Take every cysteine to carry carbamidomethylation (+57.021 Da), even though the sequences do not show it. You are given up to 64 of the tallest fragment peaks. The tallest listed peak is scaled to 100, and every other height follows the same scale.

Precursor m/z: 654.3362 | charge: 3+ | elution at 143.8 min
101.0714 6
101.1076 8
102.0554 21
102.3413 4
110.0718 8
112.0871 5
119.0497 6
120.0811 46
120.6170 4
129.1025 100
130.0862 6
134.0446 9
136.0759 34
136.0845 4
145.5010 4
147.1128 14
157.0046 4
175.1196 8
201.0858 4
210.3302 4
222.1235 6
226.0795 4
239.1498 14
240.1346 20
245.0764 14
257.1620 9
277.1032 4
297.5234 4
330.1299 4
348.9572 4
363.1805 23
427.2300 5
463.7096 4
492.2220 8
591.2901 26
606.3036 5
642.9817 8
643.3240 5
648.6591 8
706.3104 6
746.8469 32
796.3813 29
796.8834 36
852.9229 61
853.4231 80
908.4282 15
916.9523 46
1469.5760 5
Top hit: KQLVAGVNYFLDVEMGR, carrying a sodium ion in place of a proton (+21.982 Da) at an undetermined site
Reliability: 90%
Observed mass: 1959.987 Da
Marked peaks: 853.4231 is y15²⁺ 13C | 852.9229 is y15²⁺ | 916.9523 is y16²⁺ | 120.0811 is b2-H2O²⁺ | 796.8834 is y14²⁺ 13C | 136.0759 is imm Y | 746.8469 is y13²⁺ | 796.3813 is y14²⁺ | 591.2901 is y5 | 363.1805 is y3 | 102.0554 is imm E | 240.1346 is b2-NH3 | 239.1498 is b2-H2O | 257.1620 is b2 | 492.2220 is y4 | 175.1196 is y1 | 101.1076 is a1 | 648.6591 is parent-NH3³⁺ | 101.0714 is imm Q | 112.0871 is imm R-NH3

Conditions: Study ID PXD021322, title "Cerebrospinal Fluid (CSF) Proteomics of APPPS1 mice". Biological source: Mus musculus. Conditions of this sample: material: cerebrospinal fluid; time: adult. Digestion enzyme: trypsin. Peptides were fragmented with HCD and the spectra were recorded on Q Exactive.